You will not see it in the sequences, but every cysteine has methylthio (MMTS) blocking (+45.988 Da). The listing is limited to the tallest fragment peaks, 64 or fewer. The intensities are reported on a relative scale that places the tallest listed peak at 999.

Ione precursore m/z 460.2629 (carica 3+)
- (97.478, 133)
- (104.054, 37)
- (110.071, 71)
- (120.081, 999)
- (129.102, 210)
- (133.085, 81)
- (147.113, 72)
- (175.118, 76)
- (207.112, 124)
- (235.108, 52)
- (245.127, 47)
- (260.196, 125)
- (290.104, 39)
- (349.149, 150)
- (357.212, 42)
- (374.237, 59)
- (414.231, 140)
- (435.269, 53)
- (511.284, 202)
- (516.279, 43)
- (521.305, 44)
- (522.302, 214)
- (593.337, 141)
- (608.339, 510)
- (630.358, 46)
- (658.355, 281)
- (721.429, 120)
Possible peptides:
* GKIDPFISFNLK	99%
PTMs: none
Molecular formula: C66H103N15O17
Calculated mass: 1377.7656 Da
Organism: Saccharomyces cerevisiae
Labelled peaks:
120.08	imm(F)
129.10	y1-H2O
147.11	y1
207.11	int SF-CO
235.11	int SF
245.13	int PF
260.20	y2
349.15	int SFN
357.21	y3-NH3
374.24	y3
414.23	b4
511.28	b5
521.31	y4
608.34	y5
630.36	a6
658.36	b6
721.43	y6

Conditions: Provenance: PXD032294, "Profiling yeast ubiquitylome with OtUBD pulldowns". The sample under study is from Saccharomyces cerevisiae. Experimental condition: material: whole cell lysate, affinity pulldown eluate; medium: YPD; time: mid-exponential phase. Protease: trypsin. Mass spectrometer used: Q Exactive.